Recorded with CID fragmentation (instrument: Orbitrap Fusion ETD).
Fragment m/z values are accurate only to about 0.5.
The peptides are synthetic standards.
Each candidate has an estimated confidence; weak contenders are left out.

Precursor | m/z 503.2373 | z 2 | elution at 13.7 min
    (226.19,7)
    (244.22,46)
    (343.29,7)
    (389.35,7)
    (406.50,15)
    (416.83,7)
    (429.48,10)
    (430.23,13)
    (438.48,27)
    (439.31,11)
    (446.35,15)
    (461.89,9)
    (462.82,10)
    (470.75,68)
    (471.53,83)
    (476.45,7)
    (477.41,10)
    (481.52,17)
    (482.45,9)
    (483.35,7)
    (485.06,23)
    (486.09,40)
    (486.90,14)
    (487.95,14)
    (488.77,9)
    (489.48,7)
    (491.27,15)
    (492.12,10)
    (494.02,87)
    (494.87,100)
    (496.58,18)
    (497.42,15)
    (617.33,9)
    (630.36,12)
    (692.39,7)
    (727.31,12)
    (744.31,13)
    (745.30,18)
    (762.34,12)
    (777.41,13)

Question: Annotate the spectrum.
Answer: 226.19 = y2-H2O, 244.22 = y2, 343.29 = y3, 389.35 = y7++, 430.23 = y4, 446.35 = y8++, 494.02 = p-H2O++, 630.36 = y6, 744.31 = b7-H2O, 745.30 = b7-NH3, 762.34 = b7, 777.41 = y7

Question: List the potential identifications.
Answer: NNM(+15.99)EASVPK - 99%

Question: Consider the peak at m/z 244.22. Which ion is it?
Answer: m/z 244.22 is assigned as y2, that is, the last 2 residues (PK), charge 1+.

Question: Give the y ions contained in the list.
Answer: y2, y3, y4, y6, y7 and y8.

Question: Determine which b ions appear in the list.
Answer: b7.